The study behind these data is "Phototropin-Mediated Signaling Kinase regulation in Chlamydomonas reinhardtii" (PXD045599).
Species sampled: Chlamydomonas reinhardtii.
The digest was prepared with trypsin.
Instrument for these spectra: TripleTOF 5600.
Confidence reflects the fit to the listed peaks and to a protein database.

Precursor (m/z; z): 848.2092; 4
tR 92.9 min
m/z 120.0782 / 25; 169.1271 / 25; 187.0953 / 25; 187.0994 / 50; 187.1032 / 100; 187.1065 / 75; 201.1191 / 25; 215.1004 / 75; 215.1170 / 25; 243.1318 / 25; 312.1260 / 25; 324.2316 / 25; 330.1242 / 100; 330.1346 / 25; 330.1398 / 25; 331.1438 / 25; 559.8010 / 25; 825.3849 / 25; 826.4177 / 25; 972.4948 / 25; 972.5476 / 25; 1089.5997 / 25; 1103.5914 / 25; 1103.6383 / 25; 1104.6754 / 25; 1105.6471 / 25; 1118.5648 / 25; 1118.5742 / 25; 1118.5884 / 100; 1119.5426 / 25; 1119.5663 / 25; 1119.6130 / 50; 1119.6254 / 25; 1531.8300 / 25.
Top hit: DVDVPVIGGHAGSTILPLLSQTTPPVTFTEAEK - 60% / other - 40%
Measured neutral mass: 3388.808 Da
Ions assigned:
mz,ion
187.1065,a2
215.1004,b2
120.0782,F immonium
312.1260,b3-H2O
324.2316,int. ILP
330.1346,b3
559.8010,y10^2
825.3849,y7
1118.5742,y10
1531.8300,b16